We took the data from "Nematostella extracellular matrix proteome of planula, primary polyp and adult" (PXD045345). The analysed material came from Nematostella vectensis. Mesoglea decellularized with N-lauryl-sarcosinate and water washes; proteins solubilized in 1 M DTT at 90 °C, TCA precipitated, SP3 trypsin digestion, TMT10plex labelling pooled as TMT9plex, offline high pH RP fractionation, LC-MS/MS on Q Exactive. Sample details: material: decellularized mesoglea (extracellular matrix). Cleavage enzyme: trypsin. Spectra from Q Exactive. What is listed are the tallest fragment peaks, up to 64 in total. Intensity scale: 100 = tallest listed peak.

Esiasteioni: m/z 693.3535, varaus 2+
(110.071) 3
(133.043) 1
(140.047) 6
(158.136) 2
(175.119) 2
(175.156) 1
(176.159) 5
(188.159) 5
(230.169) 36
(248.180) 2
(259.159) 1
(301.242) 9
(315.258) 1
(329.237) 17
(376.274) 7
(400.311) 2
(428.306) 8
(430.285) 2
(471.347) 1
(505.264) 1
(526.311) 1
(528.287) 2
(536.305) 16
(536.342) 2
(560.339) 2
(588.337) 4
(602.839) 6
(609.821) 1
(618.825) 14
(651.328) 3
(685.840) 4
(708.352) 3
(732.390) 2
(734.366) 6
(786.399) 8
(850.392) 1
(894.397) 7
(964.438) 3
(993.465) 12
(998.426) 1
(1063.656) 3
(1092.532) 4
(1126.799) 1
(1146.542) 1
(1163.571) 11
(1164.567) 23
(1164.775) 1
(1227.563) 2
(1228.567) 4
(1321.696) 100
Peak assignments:
  230.169 cleaved tag
  329.237 b1
  536.305 y2
  993.465 y6-CH4SO
  301.242 a1
  786.399 b5-CH4SO
  428.306 b2
  894.397 y5-CH4SO
  376.274 y1
  734.366 y4-CH4SO
  588.337 b3
  651.328 y3
  560.339 a3
  400.311 a2
  850.392 b5
  133.043 C(cam) immonium
Top candidate: [+229.1629]-VVC[+57.0215]M[+15.9949]DC[+57.0215]K[+229.1629], probability 99%
Monoisotopic mass: 1384.6919 Da
Backbone bonds with an ion: 6 of 6
Protein: Succinate--CoA ligase [ADP-forming] subunit beta, mitochondrial (NEMVEDRAFT_v1g208385, A7S8F2)
Residues: 241-247
Organism: Nematostella vectensis
Observed mass: 1384.692 Da
Residues the ladder does not order: none